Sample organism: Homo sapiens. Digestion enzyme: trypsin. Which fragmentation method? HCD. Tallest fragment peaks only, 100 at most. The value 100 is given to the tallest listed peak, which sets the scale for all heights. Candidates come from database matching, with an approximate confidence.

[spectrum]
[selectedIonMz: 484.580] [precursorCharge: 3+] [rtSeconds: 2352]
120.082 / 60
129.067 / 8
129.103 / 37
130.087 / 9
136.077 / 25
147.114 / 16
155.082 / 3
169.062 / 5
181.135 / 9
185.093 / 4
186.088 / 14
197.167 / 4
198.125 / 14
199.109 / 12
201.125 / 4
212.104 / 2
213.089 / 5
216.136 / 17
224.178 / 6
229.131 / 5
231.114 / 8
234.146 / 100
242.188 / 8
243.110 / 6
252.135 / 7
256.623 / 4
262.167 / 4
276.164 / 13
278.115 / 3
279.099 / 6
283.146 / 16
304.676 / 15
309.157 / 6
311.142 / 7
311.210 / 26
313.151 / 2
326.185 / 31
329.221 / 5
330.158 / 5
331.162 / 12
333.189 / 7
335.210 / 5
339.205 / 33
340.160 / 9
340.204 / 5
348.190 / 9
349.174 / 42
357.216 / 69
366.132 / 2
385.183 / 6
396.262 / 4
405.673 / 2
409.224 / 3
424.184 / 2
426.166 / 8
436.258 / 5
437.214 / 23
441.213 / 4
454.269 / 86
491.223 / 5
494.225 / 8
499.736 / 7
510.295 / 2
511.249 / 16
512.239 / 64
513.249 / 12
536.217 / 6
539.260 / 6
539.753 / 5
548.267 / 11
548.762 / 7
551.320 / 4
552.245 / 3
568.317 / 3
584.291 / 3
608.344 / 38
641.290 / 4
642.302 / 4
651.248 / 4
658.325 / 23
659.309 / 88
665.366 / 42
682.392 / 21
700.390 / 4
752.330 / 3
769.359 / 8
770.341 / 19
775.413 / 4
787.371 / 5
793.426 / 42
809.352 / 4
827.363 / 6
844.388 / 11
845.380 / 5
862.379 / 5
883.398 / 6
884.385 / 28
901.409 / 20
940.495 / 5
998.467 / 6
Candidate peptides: {"KLDPPGGQFYN[Deamidated]SK": "99%"}
Theoretical neutral mass: 1450.7092 Da
Matched intensity: 79%
Source protein: CD2 antigen cytoplasmic tail-binding protein 2 (CD2BP2, O95400)
Assigned peaks:
234.146: y_2
659.309: y_5
454.269: b_4
357.216: b_3
512.239: y_4
120.082: Imm-F
665.366: b_7
349.174: y_3
793.426: b_8
608.344: b_6
129.103: y_1-H2O
339.205: b_3-H2O
884.385: y_8-NH3
136.077: Imm-Y
437.214: int(PPGGQ)
901.409: y_8
770.341: y_6-NH3
216.136: y_2-H2O
283.146: int(FY-CO)
147.114: y_1
304.676: b_6++
186.088: int(GQ)
276.164: b_5++
331.162: y_3-H2O
548.267: y_10++
844.388: y_7
130.087: y_1-NH3
426.166: int(FYN[Deamidated])
242.188: b_2
494.225: y_4-H2O
769.359: y_6-H2O
252.135: int(PPG)
333.189: b_7++
311.142: int(FY)
499.736: y_9++
224.178: b_2-H2O
309.157: int(PPGG)
279.099: int(YN[Deamidated])
385.183: y_6-H2O++
883.398: y_8-H2O
998.467: y_9
827.363: y_7-NH3
539.260: y_10-H2O++
243.110: int(GGQ)
213.089: int(DP)
539.753: y_10-NH3++
330.158: y_5++
787.371: y_6
491.223: y_9-NH3++
436.258: b_4-H2O
940.495: b_9
329.221: a_3
551.320: b_5
775.413: b_8-H2O
185.093: int(DP-CO)
256.623: y_4++
155.082: int(PG)
584.291: int(PPGGQF)
212.104: int(PGG)
366.132: int(YN[Deamidated]S)